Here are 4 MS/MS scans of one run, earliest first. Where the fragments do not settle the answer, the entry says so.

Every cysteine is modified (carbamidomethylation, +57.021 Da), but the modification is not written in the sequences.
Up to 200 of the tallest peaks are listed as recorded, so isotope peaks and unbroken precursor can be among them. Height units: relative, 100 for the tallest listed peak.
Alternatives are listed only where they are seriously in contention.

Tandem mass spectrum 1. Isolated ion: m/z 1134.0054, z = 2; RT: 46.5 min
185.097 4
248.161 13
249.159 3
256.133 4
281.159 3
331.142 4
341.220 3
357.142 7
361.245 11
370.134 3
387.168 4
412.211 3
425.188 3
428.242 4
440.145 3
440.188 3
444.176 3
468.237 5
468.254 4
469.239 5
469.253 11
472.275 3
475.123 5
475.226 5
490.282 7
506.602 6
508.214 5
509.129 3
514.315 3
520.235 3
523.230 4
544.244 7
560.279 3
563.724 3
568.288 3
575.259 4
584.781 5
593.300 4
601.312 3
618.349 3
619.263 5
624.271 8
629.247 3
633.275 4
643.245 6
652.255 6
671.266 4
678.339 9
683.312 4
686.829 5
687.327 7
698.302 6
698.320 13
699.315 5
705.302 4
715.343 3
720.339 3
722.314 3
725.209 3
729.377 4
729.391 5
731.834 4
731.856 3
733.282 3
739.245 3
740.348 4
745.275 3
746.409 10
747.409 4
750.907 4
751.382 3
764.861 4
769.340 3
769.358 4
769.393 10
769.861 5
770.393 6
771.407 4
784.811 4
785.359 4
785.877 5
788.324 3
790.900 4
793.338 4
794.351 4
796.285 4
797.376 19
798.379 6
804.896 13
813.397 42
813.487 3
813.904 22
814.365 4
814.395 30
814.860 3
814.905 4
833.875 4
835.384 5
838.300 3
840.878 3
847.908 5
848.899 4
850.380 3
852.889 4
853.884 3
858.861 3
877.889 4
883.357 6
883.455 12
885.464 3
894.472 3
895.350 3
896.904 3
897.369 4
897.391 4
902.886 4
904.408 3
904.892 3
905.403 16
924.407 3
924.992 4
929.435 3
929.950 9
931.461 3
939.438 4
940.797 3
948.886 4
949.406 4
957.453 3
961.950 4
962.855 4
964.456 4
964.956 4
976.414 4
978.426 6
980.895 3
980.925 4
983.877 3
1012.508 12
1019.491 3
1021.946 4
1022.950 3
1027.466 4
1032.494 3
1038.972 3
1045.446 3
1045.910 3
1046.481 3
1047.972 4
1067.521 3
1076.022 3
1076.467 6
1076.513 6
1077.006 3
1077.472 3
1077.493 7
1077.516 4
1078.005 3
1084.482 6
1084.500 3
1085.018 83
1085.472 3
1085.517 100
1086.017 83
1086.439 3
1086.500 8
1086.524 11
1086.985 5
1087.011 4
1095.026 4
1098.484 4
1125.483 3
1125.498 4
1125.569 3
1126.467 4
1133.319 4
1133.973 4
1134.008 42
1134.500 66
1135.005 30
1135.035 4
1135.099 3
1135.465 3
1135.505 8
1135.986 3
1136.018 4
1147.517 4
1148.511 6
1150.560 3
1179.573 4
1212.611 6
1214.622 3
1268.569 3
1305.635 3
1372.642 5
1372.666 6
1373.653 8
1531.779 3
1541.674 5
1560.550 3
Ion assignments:
| m/z | ion |
|---|---|
| 1085.52 | prec-H3PO4++ isotope |
| 1086.02 | prec-H3PO4++ 2nd isotope |
| 1085.02 | prec-H3PO4++ |
| 1134.50 | prec++ isotope |
| 813.40 | y14++ |
| 1134.01 | prec++ |
| 1135.01 | prec++ 2nd isotope |
| 813.90 | y14++ isotope |
| 797.38 | b8-H3PO4 |
| 804.90 | y14-NH3++ |
| 248.16 | y2 |
| 698.32 | b7-H3PO4 |
| 883.46 | y7 |
| 1012.51 | y8 |
| 361.25 | y3 |
| 1086.52 | prec-H3PO4++ 3rd isotope |
| 746.41 | y6 |
| 544.24 | b5-H3PO4 |
| 490.28 | y4 |
| 687.33 | y11++ isotope |
| 798.38 | b8-H3PO4 isotope |
| 1212.61 | y10 |
| 978.43 | y16++ |
| 686.83 | y11++ |
| 475.23 | b4 |
| 1372.64 | y11 |
| 847.91 | y15-H3PO4++ |
| 764.86 | y13++ |
| 729.38 | y6-NH3 |
| 1021.95 | y17++ |
| 796.29 | b7 |
| 747.41 | y6 isotope |
| 1125.50 | prec-NH3++ |
| 929.44 | y16-H3PO4++ |
| 618.35 | y5 |
| 895.35 | b8 |
| 472.28 | y4-H2O |
| 904.89 | b16-H3PO4++ |
| 601.31 | y5-NH3 |
| 1125.57 | y9 |
| 896.90 | y15++ |
Call: [Gln->pyro-Glu]-QISYS[Phospho]PGVCSIEHQQEITK [firm]
Mods: cyclisation to pyroglutamate on the N-terminus and phosphorylation on S5; Formula: C94H148N25O36PS; Theoretical neutral mass: 2265.9977 Da; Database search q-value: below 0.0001; From protein: Serine/threonine-protein kinase MRCK alpha (CDC42BPA, Q5VT25); Taxon: Homo sapiens; Measured neutral mass: 2265.996 Da

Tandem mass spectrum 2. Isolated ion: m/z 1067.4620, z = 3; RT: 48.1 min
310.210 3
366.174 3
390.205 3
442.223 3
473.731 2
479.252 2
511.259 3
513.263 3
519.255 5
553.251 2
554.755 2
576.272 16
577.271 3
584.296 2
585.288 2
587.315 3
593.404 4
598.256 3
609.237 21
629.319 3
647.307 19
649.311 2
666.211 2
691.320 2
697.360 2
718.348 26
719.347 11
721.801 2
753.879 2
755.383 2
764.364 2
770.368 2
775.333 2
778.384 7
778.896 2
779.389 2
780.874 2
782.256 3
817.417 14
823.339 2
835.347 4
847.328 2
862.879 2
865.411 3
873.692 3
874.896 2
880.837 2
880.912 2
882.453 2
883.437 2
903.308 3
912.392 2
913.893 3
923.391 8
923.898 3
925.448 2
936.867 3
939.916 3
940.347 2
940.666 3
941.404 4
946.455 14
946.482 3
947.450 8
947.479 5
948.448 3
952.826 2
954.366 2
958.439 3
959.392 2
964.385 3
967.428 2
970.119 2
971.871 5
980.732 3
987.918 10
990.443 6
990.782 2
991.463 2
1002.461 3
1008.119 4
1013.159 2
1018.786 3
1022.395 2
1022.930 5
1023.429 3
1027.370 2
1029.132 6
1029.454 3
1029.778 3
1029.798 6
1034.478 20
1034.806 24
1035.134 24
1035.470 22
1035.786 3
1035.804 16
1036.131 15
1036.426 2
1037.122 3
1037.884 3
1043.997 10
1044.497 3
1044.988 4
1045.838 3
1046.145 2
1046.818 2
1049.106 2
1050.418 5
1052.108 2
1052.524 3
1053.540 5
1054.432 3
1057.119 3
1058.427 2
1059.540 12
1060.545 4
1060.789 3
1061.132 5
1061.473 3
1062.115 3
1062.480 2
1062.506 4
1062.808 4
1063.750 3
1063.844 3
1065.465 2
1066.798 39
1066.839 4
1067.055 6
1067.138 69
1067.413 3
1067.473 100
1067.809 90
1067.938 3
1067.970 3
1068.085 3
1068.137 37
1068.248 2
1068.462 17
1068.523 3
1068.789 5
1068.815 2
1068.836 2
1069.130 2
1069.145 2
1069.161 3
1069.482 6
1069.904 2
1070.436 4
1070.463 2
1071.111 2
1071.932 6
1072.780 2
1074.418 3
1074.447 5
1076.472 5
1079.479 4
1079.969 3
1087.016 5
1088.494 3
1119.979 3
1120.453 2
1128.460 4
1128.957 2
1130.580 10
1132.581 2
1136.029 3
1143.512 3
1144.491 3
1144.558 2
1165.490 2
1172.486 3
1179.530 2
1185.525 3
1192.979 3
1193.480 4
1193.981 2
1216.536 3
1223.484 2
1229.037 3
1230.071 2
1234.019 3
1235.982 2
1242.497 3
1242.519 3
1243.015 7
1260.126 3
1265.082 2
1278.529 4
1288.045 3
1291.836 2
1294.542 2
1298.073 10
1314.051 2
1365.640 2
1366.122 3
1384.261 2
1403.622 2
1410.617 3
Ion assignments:
| m/z | ion |
|---|---|
| 718.35 | y8 |
| 609.24 | b5 |
| 647.31 | y7 |
| 576.27 | y6 |
| 946.46 | y10 |
| 817.42 | y9 |
| 1059.54 | y11 |
| 719.35 | y8 isotope |
| 1130.58 | y12 |
| 778.38 | y16++ |
| 990.44 | y20++ |
| 519.26 | y5 |
| 1076.47 | y22++ |
| 1278.53 | b12 |
| 1060.55 | y11 isotope |
| 390.21 | y4 |
| 511.26 | b5-H3PO4 |
| 577.27 | y6 isotope |
| 1119.98 | y23++ |
| 1288.05 | y26-NH3++ |
| 1143.51 | b22-H3PO4++ |
| 473.73 | y10++ |
Call: RVS[Phospho]GEPQQSGDGSLS[Phospho]PQAEAIEVAAGESAGR [fair] or RVS[Phospho]GEPQQSGDGS[Phospho]LSPQAEAIEVAAGESAGR [speculative] or RVS[Phospho]GEPQQS[Phospho]GDGSLSPQAEAIEVAAGESAGR [speculative]
The peaks do not settle the modification site.
From protein: Chloride intracellular channel protein 6 (CLIC6, Q96NY7); Taxon: Homo sapiens; Measured neutral mass: 3199.364 Da

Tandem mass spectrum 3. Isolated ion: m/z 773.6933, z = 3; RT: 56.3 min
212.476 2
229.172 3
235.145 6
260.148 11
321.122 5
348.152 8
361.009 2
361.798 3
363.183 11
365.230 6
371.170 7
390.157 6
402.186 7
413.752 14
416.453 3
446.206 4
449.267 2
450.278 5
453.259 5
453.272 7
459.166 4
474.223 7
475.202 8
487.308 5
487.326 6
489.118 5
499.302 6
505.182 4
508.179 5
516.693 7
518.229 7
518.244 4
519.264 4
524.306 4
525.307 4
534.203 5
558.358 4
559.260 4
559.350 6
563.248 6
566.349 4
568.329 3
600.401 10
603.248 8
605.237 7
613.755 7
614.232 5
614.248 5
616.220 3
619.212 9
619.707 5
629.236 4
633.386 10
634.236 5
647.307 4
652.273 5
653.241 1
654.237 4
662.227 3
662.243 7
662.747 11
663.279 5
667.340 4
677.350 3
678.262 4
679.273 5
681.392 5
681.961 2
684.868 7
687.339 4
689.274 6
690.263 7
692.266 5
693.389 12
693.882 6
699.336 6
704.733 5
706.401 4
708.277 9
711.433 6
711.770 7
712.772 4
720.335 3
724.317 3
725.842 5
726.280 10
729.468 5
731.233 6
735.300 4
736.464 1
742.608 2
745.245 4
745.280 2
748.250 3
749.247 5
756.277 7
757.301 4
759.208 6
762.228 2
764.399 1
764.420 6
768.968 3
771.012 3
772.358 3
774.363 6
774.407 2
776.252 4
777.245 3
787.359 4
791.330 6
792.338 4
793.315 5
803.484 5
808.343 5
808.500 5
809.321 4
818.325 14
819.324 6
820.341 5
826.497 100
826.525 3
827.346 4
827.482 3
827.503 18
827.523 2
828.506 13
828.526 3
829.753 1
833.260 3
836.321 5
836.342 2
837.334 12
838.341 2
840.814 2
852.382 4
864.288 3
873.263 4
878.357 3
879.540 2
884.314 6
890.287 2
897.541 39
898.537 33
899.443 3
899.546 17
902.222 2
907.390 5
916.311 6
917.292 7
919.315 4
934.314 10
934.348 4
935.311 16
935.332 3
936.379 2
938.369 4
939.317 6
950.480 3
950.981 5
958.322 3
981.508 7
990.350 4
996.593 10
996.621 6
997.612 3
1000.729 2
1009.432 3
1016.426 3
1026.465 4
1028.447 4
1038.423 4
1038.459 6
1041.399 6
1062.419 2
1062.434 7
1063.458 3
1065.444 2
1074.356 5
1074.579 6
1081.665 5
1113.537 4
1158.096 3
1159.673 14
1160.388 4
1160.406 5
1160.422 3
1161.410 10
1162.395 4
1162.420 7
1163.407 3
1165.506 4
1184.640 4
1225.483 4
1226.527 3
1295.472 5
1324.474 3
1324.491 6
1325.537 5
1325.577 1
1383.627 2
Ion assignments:
| m/z | ion |
|---|---|
| 826.50 | y7 |
| 897.54 | y8 |
| 898.54 | y8 isotope |
| 899.55 | y8 2nd isotope |
| 1159.67 | y10 |
| 413.75 | y7++ |
| 693.39 | y12++ |
| 600.40 | y5 |
| 934.31 | b7 |
| 684.87 | y12-NH3++ |
| 371.17 | b3-H3PO4 |
| 453.27 | int PEII |
| 1062.43 | b9-H3PO4 |
| 487.33 | y4 |
| 916.31 | b7-H2O |
| 996.62 | y9 |
| 365.23 | y6++ |
| 711.43 | y6-H2O |
| 808.50 | y7-H2O |
| 1160.41 | b9 |
| 735.30 | b6-H3PO4 |
| 678.26 | b5-H3PO4 |
| 1225.48 | b10-H3PO4 |
| 518.24 | b4-H3PO4 |
| 776.25 | b5 |
| 748.25 | a5 |
| 616.22 | b4 |
| 833.26 | b6 |
| 879.54 | y8-H2O |
| 449.27 | y8++ |
| 836.34 | b7-H3PO4 |
Call: T[Phospho]WTFCGTPEYVAPEIILNK [tentative] or TWT[Phospho]FCGTPEYVAPEIILNK [speculative] or TWTFCGT[Phospho]PEYVAPEIILNK [speculative]
The peaks do not settle the modification site.
From protein: cGMP-dependent protein kinase 1 (PRKG1, Q13976); Taxon: Homo sapiens; Measured neutral mass: 2318.058 Da

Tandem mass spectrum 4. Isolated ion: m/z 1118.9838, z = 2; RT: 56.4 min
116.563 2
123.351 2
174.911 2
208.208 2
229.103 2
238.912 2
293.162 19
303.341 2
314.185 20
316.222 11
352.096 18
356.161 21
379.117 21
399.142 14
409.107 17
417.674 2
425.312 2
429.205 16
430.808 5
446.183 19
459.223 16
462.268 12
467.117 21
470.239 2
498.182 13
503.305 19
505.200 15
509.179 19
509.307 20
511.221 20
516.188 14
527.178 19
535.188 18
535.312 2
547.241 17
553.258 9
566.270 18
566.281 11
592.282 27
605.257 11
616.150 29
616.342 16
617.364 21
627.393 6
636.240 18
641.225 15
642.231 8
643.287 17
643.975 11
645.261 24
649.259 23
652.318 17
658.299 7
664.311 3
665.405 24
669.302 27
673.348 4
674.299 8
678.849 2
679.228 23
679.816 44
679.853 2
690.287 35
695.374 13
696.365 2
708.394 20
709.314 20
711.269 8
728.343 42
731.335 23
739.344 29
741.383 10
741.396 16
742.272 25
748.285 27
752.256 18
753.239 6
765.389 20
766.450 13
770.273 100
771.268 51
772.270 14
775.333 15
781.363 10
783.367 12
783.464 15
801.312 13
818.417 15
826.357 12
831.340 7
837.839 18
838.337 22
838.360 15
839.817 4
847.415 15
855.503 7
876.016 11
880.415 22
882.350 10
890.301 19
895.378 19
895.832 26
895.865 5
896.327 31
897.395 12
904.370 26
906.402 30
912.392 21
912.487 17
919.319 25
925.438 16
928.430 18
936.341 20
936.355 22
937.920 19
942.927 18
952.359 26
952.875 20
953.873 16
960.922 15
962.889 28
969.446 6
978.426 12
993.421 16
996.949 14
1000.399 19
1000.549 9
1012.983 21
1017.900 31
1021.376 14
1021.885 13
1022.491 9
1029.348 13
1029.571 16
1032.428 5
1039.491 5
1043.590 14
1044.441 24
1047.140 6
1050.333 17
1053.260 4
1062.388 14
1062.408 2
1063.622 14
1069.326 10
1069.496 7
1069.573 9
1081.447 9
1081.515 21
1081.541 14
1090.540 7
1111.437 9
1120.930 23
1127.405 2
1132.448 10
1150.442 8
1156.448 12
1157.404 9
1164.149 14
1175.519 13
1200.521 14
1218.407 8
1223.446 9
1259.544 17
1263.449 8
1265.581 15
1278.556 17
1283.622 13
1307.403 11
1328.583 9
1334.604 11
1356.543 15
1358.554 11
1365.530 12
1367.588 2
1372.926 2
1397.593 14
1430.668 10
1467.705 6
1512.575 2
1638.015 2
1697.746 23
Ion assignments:
| m/z | ion |
|---|---|
| 770.27 | b7 |
| 1017.90 | b19++ |
| 896.33 | b17-NH3++ |
| 952.36 | b18-H2O++ |
| 895.83 | b17-H2O++ |
| 742.27 | a7 |
| 1044.44 | b20-H2O++ |
| 912.39 | b18-H3PO4++ |
| 952.88 | b18-NH3++ |
| 936.34 | b9-H2O |
| 509.18 | b5-H2O |
| 527.18 | b5 |
| 752.26 | b7-H2O |
| 429.21 | b5-H3PO4 |
| 783.46 | y8-H3PO4 |
| 1265.58 | y12-H2O |
| 641.23 | b6 |
| 1356.54 | b13 |
| 1081.54 | y10 |
| 1283.62 | y12 |
| 316.22 | y3 |
| 642.23 | b6 isotope |
| 753.24 | b7-NH3 |
| 627.39 | y6 |
| 1467.71 | y14 |
| 1512.58 | b15-H3PO4 |
Call: KGSS[Phospho]SNEPSSDSLSS[Phospho]PTLLAL [speculative] or KGS[Phospho]SSNEPSSDSLSS[Phospho]PTLLAL [speculative] or KGSSS[Phospho]NEPSSDSLSS[Phospho]PTLLAL [speculative]
The peaks do not settle the modification site.
Measured neutral mass: 2235.953 Da

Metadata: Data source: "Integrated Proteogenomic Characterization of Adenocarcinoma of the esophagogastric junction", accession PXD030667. Material from Homo sapiens was analysed. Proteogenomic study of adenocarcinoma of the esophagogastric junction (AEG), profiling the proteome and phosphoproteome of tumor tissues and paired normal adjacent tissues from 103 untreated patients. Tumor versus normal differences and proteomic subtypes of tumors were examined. Digestion of the proteins employed trypsin. Mass spectrometer used: autoflex.